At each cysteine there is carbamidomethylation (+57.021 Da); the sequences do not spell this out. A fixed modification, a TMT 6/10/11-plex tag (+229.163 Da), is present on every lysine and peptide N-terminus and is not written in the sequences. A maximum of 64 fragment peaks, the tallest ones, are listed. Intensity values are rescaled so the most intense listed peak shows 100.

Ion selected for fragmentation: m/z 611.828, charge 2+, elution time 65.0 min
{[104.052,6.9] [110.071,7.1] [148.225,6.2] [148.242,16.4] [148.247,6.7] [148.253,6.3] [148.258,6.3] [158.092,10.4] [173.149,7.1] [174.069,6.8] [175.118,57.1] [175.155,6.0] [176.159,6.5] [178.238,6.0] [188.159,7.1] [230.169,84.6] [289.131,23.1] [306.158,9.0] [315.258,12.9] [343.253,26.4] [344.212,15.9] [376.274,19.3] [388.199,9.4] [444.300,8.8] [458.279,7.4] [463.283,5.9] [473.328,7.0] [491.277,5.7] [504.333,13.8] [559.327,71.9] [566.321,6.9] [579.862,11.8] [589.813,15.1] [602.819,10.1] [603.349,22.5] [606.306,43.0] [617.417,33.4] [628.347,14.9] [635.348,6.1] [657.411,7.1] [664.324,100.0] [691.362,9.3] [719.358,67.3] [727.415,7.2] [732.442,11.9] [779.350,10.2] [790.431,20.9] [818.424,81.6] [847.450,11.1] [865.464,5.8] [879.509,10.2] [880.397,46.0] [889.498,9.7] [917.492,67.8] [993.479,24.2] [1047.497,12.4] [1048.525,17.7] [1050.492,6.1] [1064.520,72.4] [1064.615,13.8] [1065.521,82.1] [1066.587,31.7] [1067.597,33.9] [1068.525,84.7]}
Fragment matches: {"y5": 664.324, "intact tag": 230.169, "b5": 818.424, "b3": 559.327, "b6": 917.492, "b4": 719.358, "y1": 175.118, "y7": 880.397, "b1": 343.253, "y2-NH3": 289.131, "a5": 790.431, "b7": 1048.525, "a1": 315.258, "y1-NH3": 158.092, "y6": 779.350, "p-H2O^2+": 602.819, "a6": 889.498, "y3-NH3": 388.199, "a4": 691.362, "y2": 306.158, "b2": 444.300, "Imm-M": 104.052}
Rank 1: LTDCVVMR, 85% or ITDCVVMR, 15%
Modifications: only the fixed ones | Monoisotopic mass: 1221.6413 Da | Share of listed intensity explained: 51% | Bonds covered: 7 of 7 | Residues the ladder does not order: none

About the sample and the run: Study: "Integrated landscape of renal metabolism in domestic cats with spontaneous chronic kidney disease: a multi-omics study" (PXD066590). Sample: Felis catus. The peptides come from proteins digested with trypsin. The spectra were recorded on Orbitrap Fusion Lumos.